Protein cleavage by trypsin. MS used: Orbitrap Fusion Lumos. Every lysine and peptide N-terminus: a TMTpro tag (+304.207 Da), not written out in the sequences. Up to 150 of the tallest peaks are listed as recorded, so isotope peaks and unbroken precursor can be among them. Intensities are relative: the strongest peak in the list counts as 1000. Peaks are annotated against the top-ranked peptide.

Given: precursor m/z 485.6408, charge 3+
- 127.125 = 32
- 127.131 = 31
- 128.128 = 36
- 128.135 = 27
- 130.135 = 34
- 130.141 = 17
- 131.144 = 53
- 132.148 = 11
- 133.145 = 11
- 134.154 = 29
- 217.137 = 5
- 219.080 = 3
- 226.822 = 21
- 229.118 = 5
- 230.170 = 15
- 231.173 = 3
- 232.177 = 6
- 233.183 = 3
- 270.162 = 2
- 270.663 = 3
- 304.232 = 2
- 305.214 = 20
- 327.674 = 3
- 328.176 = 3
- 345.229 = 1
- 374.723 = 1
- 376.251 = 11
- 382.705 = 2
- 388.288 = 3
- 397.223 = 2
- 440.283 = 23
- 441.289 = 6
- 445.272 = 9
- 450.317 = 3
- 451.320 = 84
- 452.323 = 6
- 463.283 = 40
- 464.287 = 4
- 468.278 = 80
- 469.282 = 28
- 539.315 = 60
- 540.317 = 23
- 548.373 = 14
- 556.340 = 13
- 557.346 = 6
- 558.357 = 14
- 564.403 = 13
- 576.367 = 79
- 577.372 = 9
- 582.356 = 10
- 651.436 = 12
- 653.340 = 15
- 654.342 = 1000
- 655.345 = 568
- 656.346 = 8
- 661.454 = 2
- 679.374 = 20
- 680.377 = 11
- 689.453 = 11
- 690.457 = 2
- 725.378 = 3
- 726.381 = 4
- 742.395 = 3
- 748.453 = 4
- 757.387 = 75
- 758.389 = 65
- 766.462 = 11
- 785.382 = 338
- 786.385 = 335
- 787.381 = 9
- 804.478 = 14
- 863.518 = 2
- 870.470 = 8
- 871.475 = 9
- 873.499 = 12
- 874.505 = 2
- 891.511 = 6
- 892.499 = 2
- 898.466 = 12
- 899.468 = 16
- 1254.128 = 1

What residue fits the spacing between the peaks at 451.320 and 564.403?
The match is leucine or isoleucine (L/I): gap 113.083, residue mass 113.084.

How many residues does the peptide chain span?
Its length is 8 residues.

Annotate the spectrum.
- y1 +K, 451.32
- y2 +L, 564.40
- y3 +S, 651.44
- y4 +D, 766.46
- b1 +A, 376.25
- b2 +S, 463.28
- b3 +L, 576.37
- b4 +I, 689.45
- b5 +D, 804.48
- b6 +S, 891.51
- y4-H2O, 748.45
- b2-H2O, 445.27
- b3-H2O, 558.36
- b6-H2O, 873.50
- a3, 548.37
- a4, 661.45
- a6, 863.52
- tag ion, 305.21
- tag reporter, 127.13
- tag reporter, 127.13
- tag reporter, 128.13
- tag reporter, 128.14
- tag reporter, 130.14
- tag reporter, 130.14
- tag reporter, 131.14
- tag reporter, 132.15
- tag reporter, 133.15
- tag reporter, 134.15
- y1 iso1, 452.32
- b2 iso1, 464.29
- b3 iso1, 577.37
- b4 iso1, 690.46
- b6-H2O iso1, 874.51

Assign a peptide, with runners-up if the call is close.
* ASLIDSLK	almost certain

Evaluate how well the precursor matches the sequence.
m/z calculated: 485.6407. Resulting error: +0.3 ppm.

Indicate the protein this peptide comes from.
DegT/DnrJ/EryC1/StrS family protein (Bd2251, Q6MKX5), residues 323 to 330.